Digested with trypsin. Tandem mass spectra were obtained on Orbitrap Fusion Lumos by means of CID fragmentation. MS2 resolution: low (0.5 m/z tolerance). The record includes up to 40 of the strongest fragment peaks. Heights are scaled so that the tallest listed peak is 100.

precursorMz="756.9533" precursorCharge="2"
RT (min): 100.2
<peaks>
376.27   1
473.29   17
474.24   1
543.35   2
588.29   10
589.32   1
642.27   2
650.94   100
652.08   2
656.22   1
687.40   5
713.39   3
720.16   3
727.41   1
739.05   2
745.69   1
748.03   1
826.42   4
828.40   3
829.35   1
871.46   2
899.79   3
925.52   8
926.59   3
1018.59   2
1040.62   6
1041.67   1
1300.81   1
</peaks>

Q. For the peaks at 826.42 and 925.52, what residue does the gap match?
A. The residue mass of valine (V) is 99.07, which matches the gap of 99.10.

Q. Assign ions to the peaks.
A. 376.27 (y1) | 473.29 (y2) | 588.29 (y3) | 687.40 (y4) | 650.94 (y10^2+) | 826.42 (b8) | 925.52 (b9) | 1040.62 (b10) | 474.24 (y2 isotope) | 589.32 (y3 isotope) | 926.59 (b9 isotope) | 1041.67 (b10 isotope)

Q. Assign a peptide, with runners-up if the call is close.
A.
- IVPGQFLAVDPK[+229.1629] - 0.99

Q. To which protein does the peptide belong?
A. Splicing factor 3B subunit 3 (SF3B3, Q15393), residues 115 to 126.

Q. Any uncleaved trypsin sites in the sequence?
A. Missed sites: 0.

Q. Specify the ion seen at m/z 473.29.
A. The ion y2 gives the peak at m/z 473.29; it corresponds to the last 2 residues (PK), charge 1+.